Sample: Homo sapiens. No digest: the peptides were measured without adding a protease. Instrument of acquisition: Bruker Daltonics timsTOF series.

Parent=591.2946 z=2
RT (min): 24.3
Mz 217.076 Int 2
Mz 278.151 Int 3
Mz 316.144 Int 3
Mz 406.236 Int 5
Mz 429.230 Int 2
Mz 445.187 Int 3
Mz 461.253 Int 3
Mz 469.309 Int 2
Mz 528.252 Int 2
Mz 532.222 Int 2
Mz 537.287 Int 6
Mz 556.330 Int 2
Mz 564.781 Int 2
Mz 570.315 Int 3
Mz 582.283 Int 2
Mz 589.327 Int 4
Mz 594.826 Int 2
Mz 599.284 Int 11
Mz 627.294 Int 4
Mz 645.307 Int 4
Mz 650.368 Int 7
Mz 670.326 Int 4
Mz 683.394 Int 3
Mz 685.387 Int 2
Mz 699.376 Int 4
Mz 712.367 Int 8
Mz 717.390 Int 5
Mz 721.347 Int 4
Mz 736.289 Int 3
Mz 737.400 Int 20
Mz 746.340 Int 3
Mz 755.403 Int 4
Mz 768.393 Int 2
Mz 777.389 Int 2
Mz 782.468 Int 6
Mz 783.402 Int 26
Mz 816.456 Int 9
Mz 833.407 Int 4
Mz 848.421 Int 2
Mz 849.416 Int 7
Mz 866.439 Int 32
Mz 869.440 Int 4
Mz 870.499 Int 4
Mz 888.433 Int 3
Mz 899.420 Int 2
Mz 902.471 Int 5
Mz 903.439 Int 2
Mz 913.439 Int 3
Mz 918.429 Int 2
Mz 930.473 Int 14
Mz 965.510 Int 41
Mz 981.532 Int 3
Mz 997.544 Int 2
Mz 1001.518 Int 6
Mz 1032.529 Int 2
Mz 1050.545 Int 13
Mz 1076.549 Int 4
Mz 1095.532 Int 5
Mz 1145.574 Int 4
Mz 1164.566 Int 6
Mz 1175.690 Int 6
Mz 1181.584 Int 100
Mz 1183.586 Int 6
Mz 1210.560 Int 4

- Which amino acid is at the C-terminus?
  Methionine, i.e. M.

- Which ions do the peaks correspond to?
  {"y2": 278.15, "y4": 537.29, "y5": 650.37, "y6": 737.40, "y7": 866.44, "y8": 965.51, "b2": 217.08, "b3": 316.14, "b4": 445.19, "b5": 532.22, "b6": 645.31, "b9": 1032.53, "y7-H2O": 848.42, "y7-NH3": 849.42, "y9-H2O": 1076.55, "b6-H2O": 627.29, "precursor-H2O²⁺": 582.28, "precursor": 1181.58, "VESL internal": 429.23}

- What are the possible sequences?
  SEVESLMKKM [99%]

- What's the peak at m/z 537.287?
  m/z 537.287, ion y4, the last 4 residues (MKKM), charge 1+.